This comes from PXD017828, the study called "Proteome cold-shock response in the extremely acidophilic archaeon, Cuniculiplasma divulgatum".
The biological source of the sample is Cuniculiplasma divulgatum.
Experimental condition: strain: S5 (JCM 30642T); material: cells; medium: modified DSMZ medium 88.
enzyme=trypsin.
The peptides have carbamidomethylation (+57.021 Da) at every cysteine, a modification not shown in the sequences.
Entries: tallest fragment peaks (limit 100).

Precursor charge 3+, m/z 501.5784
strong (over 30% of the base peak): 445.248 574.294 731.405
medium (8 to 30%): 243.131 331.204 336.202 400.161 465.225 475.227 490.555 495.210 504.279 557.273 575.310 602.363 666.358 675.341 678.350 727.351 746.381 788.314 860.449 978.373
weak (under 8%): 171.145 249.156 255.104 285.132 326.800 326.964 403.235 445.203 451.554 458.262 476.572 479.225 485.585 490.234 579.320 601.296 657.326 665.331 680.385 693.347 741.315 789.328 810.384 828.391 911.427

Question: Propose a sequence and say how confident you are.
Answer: VVHFDETTENGVR
Match confidence: 0.99
Lower-ranked matches: n/a

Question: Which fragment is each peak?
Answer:
331.20: y3+
445.25: y4+
574.29: y5+
675.34: y6+
336.20: b3+
727.35: b6+
828.39: b7+
465.23: b8++
557.27: y5-NH3+
657.33: y6-H2O+
810.38: b7-H2O+
911.43: b8-H2O+
400.16: internal HFD

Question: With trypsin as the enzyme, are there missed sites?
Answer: It has none.